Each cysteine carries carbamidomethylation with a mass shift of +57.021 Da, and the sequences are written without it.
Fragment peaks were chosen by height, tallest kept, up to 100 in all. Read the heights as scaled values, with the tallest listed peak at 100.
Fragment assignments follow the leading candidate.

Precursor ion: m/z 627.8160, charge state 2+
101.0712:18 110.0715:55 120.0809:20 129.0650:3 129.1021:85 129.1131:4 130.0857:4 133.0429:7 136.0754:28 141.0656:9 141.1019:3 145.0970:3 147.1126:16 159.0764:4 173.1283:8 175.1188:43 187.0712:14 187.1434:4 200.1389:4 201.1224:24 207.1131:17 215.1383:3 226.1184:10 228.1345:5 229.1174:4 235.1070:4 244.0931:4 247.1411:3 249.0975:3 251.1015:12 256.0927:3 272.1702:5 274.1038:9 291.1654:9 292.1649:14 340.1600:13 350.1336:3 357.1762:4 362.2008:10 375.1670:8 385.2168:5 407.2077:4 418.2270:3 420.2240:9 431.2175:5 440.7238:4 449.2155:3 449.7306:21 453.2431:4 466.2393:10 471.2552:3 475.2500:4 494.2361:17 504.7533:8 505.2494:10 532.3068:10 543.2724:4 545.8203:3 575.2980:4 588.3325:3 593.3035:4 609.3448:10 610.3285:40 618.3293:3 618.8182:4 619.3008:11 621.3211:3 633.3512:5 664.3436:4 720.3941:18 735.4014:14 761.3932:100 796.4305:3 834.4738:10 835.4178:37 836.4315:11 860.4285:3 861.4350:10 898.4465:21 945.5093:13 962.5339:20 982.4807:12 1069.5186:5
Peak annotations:
m/z 175.1188: y_1
m/z 664.3436: y_5
m/z 761.3932: y_6
m/z 898.4465: y_7
m/z 449.7306: y_7(2+)
m/z 229.1174: b_2
m/z 357.1762: b_3
m/z 494.2361: b_4
m/z 440.7238: y_7-H2O(2+)
m/z 504.7533: y_8-H2O(2+)
m/z 505.2494: y_8-NH3(2+)
m/z 201.1224: a_2
m/z 466.2393: a_4
m/z 619.3008: parent-NH3(2+)
m/z 101.0712: imm Q
m/z 110.0715: imm H
m/z 120.0809: imm F
m/z 129.1131: imm R
Peptide call: DLQHPNEFVR, 99%
PTMs: none | Calculated monoisotopic mass: 1253.6153 Da | Error: +1.7 ppm | Backbone bonds with an ion: 5 of 9 | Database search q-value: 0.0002 | From protein: Coatomer subunit beta (100114081, A0A7M7GBU4) | Protein's organism: Nasonia vitripennis | Precursor neutral mass: 1253.617 Da
Probably co-isolated: ADSFDSTGLAGSK, charge 2, m/z 628.29; its peaks: y_1 147.1126, b_2 187.0712, b_3 274.1038, y_3 291.1654, y_4 362.2008, y_6 532.3068, y_9 835.4178, y_10 982.4807, y_11 1069.5186

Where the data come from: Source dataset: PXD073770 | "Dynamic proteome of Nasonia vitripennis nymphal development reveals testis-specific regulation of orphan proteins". Species: Nasonia vitripennis. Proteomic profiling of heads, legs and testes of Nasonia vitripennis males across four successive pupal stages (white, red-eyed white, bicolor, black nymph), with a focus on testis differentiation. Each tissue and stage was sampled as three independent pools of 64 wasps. Proteolytic enzyme: trypsin. Note that the instrument was Q Exactive HF.